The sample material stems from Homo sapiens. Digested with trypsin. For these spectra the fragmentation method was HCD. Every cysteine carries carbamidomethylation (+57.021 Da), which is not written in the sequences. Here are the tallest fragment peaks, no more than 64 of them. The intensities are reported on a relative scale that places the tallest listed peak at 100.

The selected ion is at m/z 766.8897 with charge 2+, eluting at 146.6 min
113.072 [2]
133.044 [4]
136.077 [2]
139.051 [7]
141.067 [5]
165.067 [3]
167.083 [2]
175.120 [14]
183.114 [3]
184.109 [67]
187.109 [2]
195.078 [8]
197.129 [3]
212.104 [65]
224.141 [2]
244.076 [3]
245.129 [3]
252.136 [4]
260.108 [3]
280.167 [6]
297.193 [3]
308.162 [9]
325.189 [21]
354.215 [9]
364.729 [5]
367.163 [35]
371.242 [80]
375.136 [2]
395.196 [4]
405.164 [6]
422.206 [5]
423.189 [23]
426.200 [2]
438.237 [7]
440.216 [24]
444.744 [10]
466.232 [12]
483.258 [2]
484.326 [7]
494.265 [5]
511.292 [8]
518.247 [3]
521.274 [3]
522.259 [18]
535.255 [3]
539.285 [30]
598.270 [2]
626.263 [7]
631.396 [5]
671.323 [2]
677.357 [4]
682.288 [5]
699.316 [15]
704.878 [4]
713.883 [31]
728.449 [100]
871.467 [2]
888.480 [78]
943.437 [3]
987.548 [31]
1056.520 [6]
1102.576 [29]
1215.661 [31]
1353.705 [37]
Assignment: [+42.0106]-M[+15.9949]GALDVCPFIPVR
Confidence: secure, 99%
Modifications: acetylation on the N-terminus and oxidation on M1 | Molecular formula: C68H109N17O19S2 | Measured neutral mass: 1531.765 Da | Order taken from the database: M1-A3, P11-V12
Interpreted peaks:
113.072 [2] ?
133.044 [4] imm. C(cam)
136.077 [2] ?
139.051 [7] ?
141.067 [5] ?
165.067 [3] ?
167.083 [2] ?
175.120 [14] y(1)
183.114 [3] ?
184.109 [67] ?
187.109 [2] ?
195.078 [8] ?
197.129 [3] internal-PV
212.104 [65] ?
224.141 [2] ?
244.076 [3] ?
245.129 [3] internal-PF
252.136 [4] ?
260.108 [3] internal-VC
280.167 [6] ?
297.193 [3] ?
308.162 [9] ?
325.189 [21] ?
354.215 [9] y(3)-NH3
364.729 [5] y(6)++
367.163 [35] ?
371.242 [80] y(3)
375.136 [2] internal-DVC
395.196 [4] ?
405.164 [6] internal-CPF
422.206 [5] ?
423.189 [23] ?
426.200 [2] ?
438.237 [7] ?
440.216 [24] ?
444.744 [10] y(7)++
466.232 [12] ?
483.258 [2] ?
484.326 [7] y(4)
494.265 [5] ?
511.292 [8] ?
518.247 [3] internal-CPFI
521.274 [3] ?
522.259 [18] ?
535.255 [3] ?
539.285 [30] ?
598.270 [2] ?
626.263 [7] ?
631.396 [5] y(5)
671.323 [2] ?
677.357 [4] ?
682.288 [5] ?
699.316 [15] ?
704.878 [4] ?
713.883 [31] ?
728.449 [100] y(6)
871.467 [2] ?
888.480 [78] y(7)
943.437 [3] ?
987.548 [31] y(8)
1056.520 [6] ?
1102.576 [29] y(9)
1215.661 [31] y(10)
1353.705 [37] ?